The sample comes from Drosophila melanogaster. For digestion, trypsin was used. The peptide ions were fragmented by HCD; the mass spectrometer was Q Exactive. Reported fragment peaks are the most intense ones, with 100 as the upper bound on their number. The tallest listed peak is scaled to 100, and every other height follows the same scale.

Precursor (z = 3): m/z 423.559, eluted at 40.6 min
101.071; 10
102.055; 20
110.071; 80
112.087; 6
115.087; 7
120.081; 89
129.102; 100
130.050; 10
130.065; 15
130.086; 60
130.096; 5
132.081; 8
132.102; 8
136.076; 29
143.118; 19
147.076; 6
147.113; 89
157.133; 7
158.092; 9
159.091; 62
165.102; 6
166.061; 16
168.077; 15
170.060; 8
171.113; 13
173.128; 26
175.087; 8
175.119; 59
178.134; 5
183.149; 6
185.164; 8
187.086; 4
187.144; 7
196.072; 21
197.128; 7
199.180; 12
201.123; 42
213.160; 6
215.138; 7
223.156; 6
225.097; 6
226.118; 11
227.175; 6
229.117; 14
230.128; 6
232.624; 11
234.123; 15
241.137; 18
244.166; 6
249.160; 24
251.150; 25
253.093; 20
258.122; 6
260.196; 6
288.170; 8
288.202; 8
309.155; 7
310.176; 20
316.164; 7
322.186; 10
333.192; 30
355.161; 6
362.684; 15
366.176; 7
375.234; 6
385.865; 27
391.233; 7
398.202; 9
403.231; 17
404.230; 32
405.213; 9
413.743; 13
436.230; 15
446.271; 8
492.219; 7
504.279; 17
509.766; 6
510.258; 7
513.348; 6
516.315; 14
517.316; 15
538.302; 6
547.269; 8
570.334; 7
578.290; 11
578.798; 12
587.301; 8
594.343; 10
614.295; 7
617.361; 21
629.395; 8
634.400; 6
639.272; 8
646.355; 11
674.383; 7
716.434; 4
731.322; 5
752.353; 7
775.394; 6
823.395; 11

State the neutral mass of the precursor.
Mass (neutral) 1267.655 Da, computed as (m/z − 1.00728) × 3.

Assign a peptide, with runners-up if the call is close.
IHDKEEIAWK, 0.99

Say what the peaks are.
147.113 -> y1, 333.192 -> y2, 404.230 -> y3, 517.316 -> y4, 646.355 -> y5, 775.394 -> y6, 509.766 -> y8^2, 578.290 -> y9^2, 385.865 -> y9^3, 251.150 -> b2, 366.176 -> b3, 752.353 -> b6, 129.102 -> y1-18, 130.086 -> y1-17, 316.164 -> y2-17, 223.156 -> a2, 102.055 -> E immonium, 110.071 -> H immonium, 159.091 -> W immonium